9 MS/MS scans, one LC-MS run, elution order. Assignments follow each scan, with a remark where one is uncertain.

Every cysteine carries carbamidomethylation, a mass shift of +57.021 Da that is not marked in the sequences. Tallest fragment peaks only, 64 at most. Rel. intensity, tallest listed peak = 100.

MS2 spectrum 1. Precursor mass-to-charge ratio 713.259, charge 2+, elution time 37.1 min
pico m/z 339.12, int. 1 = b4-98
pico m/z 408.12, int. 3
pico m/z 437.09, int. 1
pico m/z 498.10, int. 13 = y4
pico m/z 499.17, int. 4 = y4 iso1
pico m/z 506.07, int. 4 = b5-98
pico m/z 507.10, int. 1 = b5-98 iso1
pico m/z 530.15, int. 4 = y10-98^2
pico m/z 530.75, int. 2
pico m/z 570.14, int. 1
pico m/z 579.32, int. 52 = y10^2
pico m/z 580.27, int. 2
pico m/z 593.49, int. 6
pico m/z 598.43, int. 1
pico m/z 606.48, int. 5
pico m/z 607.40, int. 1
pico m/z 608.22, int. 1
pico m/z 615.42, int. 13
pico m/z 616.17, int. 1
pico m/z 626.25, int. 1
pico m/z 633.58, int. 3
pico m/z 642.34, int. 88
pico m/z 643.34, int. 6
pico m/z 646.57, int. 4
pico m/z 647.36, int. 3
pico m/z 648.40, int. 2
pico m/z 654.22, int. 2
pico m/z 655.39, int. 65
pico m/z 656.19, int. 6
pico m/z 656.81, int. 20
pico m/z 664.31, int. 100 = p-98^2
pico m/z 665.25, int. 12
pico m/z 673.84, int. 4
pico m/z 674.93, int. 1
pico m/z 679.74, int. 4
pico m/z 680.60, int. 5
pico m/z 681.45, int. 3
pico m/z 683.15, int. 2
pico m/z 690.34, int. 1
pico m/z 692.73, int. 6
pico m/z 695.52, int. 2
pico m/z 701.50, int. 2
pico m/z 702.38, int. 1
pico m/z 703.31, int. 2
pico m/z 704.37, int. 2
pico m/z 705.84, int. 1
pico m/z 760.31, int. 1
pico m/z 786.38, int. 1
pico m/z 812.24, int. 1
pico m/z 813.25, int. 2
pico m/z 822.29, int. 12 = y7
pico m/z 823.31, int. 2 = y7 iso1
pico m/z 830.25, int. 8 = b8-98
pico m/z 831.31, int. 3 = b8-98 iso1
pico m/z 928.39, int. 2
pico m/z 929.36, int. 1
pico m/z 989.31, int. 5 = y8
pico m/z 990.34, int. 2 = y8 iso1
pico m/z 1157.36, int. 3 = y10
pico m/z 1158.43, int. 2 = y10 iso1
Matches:
#1 ST(+79.97)PAS(+79.97)PVQS(+79.97)PSK	0.40
#2 S(+79.97)TPAS(+79.97)PVQS(+79.97)PSK	0.35
#3 ST(+79.97)PAS(+79.97)PVQSPS(+79.97)K	0.10
#4 S(+79.97)TPAS(+79.97)PVQSPS(+79.97)K	0.10

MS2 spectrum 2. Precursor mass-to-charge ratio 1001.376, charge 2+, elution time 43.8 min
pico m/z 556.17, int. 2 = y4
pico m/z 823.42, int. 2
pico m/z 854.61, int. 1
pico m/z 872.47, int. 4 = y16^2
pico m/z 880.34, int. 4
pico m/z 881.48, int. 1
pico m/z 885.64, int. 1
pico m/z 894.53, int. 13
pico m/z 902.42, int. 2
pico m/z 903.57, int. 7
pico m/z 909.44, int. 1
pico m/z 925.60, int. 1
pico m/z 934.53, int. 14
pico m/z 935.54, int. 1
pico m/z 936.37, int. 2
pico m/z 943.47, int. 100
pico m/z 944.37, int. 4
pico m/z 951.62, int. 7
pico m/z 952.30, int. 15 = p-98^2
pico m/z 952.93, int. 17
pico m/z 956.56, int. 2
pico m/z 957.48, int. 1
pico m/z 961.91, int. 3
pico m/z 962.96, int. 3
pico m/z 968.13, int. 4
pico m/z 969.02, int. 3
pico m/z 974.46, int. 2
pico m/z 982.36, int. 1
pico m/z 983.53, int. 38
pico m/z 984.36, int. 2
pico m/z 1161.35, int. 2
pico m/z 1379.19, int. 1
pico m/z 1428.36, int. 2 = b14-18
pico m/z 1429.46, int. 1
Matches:
#1 EEGT(+79.97)GESAGGS(+79.97)PARS(+79.97)LTR	0.30
#2 EEGTGES(+79.97)AGGS(+79.97)PARS(+79.97)LTR	0.25

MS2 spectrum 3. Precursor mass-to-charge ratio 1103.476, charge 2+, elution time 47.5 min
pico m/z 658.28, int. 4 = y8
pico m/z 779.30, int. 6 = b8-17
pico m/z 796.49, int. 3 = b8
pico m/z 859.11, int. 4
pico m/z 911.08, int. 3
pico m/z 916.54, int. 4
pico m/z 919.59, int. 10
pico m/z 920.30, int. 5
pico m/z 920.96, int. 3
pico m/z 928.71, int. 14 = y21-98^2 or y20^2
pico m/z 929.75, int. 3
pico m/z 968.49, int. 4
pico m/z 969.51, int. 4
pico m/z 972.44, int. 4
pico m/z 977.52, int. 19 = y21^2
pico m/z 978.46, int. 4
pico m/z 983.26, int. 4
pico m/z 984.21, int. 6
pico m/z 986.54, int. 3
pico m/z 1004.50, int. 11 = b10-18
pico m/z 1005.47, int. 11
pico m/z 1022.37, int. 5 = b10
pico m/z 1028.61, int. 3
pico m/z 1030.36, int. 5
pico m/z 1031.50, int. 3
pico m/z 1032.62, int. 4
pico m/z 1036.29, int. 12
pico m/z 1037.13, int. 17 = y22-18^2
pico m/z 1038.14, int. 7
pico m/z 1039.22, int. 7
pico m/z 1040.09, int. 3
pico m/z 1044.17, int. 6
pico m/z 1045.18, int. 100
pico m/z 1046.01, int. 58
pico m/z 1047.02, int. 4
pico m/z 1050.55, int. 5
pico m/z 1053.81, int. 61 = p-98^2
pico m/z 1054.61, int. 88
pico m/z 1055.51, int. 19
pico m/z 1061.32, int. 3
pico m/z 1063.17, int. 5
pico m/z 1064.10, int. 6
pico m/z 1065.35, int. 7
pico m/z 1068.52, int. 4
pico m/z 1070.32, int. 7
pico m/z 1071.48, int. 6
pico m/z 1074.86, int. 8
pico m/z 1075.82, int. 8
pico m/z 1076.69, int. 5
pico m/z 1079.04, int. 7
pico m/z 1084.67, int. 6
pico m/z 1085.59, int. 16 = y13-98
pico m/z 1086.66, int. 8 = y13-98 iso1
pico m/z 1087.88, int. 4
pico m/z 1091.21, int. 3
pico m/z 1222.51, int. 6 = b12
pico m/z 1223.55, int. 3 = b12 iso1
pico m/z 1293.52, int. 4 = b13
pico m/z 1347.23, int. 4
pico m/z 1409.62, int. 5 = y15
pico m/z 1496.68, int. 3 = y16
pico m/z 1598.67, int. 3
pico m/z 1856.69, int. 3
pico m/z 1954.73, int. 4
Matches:
#1 NHPGSDTSPEAEASS(+79.97)GGGGVALK as its M+1 isotope	0.45
#2 NHPGSDTSPEAEAS(+79.97)SGGGGVALK as its M+1 isotope	0.45

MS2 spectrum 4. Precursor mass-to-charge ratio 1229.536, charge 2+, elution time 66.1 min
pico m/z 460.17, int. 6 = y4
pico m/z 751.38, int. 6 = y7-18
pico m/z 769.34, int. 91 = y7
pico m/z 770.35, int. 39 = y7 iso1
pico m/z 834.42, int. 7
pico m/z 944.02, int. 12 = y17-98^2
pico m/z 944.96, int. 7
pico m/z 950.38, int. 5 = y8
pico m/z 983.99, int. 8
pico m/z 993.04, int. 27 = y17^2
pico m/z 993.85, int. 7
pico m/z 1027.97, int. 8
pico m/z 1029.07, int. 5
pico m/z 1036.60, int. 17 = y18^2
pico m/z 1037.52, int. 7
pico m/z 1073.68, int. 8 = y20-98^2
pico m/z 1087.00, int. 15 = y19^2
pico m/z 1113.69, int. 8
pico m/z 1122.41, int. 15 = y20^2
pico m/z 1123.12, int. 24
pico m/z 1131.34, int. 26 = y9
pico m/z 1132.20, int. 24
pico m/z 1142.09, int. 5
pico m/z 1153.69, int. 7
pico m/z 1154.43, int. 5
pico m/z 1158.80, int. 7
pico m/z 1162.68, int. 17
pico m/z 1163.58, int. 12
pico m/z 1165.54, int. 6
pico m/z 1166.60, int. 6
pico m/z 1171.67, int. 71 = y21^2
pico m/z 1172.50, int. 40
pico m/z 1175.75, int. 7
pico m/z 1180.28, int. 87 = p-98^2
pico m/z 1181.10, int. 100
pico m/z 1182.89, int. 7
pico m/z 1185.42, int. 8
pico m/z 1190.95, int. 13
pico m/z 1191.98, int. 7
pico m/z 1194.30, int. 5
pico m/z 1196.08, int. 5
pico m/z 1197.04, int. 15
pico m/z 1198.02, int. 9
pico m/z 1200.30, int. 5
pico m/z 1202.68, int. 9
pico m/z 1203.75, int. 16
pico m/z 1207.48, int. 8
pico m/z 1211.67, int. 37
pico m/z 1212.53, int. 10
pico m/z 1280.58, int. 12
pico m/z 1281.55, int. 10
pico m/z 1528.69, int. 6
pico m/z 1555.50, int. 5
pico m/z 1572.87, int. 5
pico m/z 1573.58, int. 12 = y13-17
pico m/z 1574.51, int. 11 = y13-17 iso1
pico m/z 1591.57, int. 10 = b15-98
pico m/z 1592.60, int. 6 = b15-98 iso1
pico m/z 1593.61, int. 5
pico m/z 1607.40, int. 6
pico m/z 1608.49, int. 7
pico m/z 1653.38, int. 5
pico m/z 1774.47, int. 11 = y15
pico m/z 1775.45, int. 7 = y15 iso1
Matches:
#1 DVATSPISPTENN(+0.98)T(+79.97)T(+79.97)PPDALTR	0.60
#2 DVATSPIS(+79.97)PTENNTT(+79.97)PPDALTR as its M+1 isotope	0.10
#3 DVATSPISPTEN(+0.98)NT(+79.97)T(+79.97)PPDALTR	0.05

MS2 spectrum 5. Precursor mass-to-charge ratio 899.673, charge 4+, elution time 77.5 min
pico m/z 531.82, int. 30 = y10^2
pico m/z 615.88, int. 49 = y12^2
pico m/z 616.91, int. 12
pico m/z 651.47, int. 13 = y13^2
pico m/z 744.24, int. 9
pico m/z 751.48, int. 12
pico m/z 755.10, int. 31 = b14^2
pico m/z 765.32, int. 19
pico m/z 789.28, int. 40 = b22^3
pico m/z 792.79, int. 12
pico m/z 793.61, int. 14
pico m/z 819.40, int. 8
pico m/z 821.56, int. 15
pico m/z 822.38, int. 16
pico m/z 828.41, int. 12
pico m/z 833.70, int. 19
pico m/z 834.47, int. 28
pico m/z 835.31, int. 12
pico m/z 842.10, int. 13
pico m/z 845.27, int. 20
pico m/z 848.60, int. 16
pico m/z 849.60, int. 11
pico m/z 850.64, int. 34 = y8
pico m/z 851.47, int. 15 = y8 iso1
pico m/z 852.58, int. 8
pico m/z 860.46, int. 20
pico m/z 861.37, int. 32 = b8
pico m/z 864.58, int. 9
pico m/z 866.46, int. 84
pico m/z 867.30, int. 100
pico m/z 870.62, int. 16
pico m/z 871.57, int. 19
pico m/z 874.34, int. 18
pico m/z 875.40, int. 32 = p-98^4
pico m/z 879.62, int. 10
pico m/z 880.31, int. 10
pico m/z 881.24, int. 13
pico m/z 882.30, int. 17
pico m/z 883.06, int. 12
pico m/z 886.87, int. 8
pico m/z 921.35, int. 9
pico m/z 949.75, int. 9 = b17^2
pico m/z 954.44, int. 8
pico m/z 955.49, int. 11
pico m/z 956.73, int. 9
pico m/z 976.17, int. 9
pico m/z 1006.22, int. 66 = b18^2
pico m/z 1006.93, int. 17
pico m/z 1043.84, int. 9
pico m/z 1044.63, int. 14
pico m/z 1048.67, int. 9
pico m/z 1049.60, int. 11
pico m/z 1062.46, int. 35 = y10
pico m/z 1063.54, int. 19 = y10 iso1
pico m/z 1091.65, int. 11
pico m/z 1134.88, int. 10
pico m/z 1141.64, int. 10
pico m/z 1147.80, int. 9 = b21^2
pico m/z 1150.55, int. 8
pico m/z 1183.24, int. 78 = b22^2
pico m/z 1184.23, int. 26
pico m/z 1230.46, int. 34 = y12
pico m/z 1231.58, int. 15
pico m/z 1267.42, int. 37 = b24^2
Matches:
#1 SLHTAS(+79.97)PSHGIQVLPEYLPADAPAPDQTDSSGQK as its M+1 isotope	0.55
#2 SLHTASPS(+79.97)HGIQVLPEYLPADAPAPDQTDSSGQK as its M+1 isotope	0.10
#3 S(+79.97)LHTASPSHGIQVLPEYLPADAPAPDQTDSSGQK as its M+1 isotope	0.10
#4 SLHT(+79.97)ASPSHGIQVLPEYLPADAPAPDQTDSSGQK as its M+1 isotope	0.05

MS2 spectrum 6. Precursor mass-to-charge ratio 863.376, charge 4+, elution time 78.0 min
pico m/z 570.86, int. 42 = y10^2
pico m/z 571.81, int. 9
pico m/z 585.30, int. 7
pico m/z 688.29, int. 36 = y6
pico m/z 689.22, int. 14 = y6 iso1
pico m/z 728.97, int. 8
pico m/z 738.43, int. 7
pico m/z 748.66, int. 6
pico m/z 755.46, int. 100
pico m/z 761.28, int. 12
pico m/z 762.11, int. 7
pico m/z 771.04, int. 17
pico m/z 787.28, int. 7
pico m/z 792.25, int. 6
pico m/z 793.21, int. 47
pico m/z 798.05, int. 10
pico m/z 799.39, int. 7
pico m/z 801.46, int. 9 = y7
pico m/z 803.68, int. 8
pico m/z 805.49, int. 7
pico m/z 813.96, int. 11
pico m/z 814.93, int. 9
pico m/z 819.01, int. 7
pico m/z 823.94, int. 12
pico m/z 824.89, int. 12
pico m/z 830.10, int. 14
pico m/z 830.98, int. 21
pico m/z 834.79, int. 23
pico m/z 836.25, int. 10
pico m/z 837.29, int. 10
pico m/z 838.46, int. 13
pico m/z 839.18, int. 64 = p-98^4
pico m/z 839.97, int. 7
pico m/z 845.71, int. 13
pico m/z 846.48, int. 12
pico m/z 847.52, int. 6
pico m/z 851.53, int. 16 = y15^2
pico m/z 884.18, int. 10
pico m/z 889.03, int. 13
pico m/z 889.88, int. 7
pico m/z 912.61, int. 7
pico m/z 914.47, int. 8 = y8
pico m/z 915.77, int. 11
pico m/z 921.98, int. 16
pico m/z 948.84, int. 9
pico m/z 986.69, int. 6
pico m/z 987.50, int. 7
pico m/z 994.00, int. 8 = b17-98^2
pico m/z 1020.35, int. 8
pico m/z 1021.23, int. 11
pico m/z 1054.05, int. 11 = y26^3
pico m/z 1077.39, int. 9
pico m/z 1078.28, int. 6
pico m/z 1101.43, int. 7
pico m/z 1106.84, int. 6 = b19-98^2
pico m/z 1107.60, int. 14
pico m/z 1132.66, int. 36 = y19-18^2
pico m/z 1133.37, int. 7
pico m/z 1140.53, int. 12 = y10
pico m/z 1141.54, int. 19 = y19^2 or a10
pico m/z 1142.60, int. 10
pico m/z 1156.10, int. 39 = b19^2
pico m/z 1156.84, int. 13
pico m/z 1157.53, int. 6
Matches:
#1 YGATDVRT(+79.97)PQPCS(+79.97)RPAS(+79.97)PEPELLPELDSK	0.35
#2 YGAT(+79.97)DVRTPQPCS(+79.97)RPAS(+79.97)PEPELLPELDSK	0.30
#3 YGAT(+79.97)DVRT(+79.97)PQPCSRPAS(+79.97)PEPELLPELDSK	0.05

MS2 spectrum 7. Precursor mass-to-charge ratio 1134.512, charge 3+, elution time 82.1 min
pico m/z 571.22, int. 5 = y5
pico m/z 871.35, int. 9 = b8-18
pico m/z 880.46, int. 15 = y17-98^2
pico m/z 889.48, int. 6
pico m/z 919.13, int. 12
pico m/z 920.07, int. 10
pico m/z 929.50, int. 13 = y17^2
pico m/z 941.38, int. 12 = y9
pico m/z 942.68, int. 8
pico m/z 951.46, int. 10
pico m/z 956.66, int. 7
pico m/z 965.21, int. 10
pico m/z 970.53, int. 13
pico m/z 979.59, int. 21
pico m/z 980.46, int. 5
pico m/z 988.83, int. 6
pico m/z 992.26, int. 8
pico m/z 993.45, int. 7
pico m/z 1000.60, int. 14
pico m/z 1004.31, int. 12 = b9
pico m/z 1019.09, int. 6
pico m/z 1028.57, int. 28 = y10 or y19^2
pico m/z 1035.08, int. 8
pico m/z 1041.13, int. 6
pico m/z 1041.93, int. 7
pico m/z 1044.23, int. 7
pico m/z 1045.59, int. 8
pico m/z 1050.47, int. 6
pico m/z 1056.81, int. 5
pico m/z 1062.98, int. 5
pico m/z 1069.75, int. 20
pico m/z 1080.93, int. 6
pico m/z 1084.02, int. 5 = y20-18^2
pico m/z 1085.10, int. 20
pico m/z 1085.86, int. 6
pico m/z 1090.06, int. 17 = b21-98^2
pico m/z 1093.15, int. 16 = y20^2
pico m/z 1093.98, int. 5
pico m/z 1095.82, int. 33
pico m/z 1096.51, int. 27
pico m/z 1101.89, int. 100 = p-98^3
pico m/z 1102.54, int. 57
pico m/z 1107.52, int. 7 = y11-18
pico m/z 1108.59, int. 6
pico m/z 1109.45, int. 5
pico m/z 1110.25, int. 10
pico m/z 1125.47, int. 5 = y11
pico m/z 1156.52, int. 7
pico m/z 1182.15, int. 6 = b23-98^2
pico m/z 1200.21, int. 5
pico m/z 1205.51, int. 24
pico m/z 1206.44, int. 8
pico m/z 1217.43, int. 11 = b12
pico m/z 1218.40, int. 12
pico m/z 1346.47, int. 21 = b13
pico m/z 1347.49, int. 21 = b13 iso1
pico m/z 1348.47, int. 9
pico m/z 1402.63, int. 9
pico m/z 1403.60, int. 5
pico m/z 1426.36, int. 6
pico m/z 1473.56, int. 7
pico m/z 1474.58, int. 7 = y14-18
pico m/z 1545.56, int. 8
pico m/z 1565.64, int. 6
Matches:
#1 RDTSSNDIN(+0.98)GGVEPTPST(+79.97)VST(+79.97)PSPSADLLGLR	0.75
#2 RDTSSNDINGGVEPTPSTVST(+79.97)PS(+79.97)PSADLLGLR as its M+1 isotope	0.05

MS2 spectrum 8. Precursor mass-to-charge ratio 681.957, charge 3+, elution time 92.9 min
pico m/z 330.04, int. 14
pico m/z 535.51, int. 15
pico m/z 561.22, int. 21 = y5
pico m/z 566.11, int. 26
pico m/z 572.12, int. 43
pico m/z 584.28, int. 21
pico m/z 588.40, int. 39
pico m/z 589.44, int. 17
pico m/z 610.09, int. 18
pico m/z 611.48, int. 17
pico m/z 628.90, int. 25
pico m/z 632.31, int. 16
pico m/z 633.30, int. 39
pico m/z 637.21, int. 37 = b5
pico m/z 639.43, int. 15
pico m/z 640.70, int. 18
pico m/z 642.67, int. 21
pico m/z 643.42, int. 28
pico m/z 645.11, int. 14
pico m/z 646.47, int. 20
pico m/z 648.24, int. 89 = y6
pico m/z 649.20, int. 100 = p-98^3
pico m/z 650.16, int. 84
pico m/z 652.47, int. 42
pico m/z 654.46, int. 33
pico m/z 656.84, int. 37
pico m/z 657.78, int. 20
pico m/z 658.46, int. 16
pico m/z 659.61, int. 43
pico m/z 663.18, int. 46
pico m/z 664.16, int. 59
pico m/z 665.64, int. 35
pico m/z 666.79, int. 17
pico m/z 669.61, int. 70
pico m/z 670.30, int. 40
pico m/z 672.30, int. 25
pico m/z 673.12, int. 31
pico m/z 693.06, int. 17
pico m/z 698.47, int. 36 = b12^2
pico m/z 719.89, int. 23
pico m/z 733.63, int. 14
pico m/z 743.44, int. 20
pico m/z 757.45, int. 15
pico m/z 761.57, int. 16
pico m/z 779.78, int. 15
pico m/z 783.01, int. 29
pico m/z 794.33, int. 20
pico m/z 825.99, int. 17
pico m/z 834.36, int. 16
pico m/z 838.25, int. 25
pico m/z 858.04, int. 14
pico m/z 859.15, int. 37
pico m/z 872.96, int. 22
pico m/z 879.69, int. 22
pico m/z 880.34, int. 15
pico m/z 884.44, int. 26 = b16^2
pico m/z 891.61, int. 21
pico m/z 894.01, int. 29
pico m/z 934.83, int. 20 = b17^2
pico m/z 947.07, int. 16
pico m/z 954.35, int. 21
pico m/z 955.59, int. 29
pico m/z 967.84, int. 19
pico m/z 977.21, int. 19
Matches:
#1 SS(+79.97)SS(+79.97)QGSLMEQISSVVTR as its M+1 isotope	0.10
#2 SS(+79.97)S(+79.97)SQGSLMEQISSVVTR as its M+1 isotope	0.10
#3 S(+79.97)SSS(+79.97)QGSLMEQISSVVTR as its M+1 isotope	0.10
#4 SSS(+79.97)S(+79.97)QGSLMEQISSVVTR as its M+1 isotope	0.10

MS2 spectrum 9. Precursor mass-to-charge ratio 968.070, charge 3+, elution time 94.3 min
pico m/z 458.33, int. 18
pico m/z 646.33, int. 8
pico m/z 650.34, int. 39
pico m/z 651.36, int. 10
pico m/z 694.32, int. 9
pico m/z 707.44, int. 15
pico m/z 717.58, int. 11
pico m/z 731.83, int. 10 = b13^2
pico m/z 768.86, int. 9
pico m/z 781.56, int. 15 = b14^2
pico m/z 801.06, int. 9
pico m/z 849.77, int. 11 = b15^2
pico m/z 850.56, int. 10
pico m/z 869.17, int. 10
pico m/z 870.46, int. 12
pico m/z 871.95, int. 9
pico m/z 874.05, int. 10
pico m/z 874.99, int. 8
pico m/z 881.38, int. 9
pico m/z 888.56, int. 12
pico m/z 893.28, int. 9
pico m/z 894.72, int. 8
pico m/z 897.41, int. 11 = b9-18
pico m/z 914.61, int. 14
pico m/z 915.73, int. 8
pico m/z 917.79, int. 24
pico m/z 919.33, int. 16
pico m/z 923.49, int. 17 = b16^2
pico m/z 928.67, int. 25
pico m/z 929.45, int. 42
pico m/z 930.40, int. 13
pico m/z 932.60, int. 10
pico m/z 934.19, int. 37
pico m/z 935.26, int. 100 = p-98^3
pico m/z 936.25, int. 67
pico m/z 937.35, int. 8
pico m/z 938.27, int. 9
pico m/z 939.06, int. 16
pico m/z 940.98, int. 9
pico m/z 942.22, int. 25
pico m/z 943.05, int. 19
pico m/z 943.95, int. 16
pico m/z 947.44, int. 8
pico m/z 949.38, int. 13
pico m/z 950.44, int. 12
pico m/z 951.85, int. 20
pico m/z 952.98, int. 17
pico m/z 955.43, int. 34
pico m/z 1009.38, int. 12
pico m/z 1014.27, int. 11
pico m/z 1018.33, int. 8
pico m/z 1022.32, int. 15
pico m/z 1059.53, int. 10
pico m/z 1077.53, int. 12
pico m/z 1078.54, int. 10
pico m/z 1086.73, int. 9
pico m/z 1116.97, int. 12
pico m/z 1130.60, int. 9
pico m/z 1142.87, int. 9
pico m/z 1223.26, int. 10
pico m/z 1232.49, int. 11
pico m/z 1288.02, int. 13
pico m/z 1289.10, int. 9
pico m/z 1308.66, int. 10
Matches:
#1 GCDGPNADQCLNCVHFSLGNS(+79.97)KTNR as its M+1 isotope	0.15
#2 GCDGPNADQCLNCVHFS(+79.97)LGNSKTNR as its M+1 isotope	0.15
#3 GCDGPNADQCLNCVHFSLGNSKT(+79.97)NR as its M+1 isotope	0.05

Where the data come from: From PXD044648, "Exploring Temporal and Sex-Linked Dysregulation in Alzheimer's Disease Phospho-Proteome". Derived from Mus musculus. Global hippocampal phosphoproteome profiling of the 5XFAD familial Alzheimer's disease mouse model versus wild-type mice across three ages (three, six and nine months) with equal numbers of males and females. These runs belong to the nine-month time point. Hippocampus lysed in 2% SDS with protease/phosphatase inhibitors, FASP digestion with LysC/trypsin, C18 desalting, TiO2 phosphopeptide enrichment; 300 ng injected, randomized; NanoAcquity UPLC with Orbitrap Elite LC-MS/MS. Recorded for this sample: material: hippocampus; time: 9 months of age; extract: TiO2-enriched phosphopeptides. The protein sample was treated with trypsin for digestion. Precursors were fragmented using CID; instrument: LTQ Orbitrap Elite. The fragment scans are low resolution (about ±0.5 m/z).